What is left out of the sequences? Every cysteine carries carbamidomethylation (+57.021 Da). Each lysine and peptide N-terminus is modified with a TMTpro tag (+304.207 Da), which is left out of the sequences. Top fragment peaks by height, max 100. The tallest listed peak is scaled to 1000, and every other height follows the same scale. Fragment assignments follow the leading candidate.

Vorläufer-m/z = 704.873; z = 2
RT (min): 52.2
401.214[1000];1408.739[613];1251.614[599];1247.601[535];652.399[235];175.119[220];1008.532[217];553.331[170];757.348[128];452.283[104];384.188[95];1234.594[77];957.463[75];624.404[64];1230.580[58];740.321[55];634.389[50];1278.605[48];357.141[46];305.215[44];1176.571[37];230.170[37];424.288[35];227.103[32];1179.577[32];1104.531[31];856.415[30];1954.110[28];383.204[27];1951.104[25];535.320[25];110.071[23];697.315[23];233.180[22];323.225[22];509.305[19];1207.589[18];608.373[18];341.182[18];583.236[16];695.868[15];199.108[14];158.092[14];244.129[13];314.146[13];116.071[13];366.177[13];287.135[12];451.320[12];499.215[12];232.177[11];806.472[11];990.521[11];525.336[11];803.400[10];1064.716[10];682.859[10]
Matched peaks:
175.12	y1
401.21	y3
757.35	y7
856.42	y8
957.46	y9
452.28	b1
553.33	b2
652.40	b3
806.47	b5
1008.53	b7
158.09	y1-NH3
287.14	y2-NH3
383.20	y3-H2O
384.19	y3-NH3
499.22	y4-NH3
740.32	y7-NH3
535.32	b2-H2O
634.39	b3-H2O
990.52	b7-H2O
424.29	a1
525.34	a2
624.40	a3
695.87	parent-H2O^2
1408.74	parent
199.11	int PE-CO
227.10	int PE
341.18	int VPGS
357.14	int PGSD
583.24	int PGSDPE
305.22	intact tag
Possible identities:
1. FTVPGSDPER (very high, 99%)
Formula: C56[13C]7H98N14[15N]2O20
Theoretical neutral mass: 1407.7319 Da
Backbone bonds with an ion: 6 of 9
Source protein: Similar to CG31122-PA (Predicted) (C9h2orf69, A6IP35)
Protein positions: 54-63
Taxon: Rattus norvegicus
Order not fixed by the main ion series: P4-G5, S6-D7, P8-E9

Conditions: The origin of the sample is Rattus norvegicus. Recorded for this sample: material: hippocampus; time: aged (70 weeks old at start); tmt mix: ethanol gavage and water gavage rats; fraction: 1. Digested with trypsin. Which instrument? Q Exactive HF.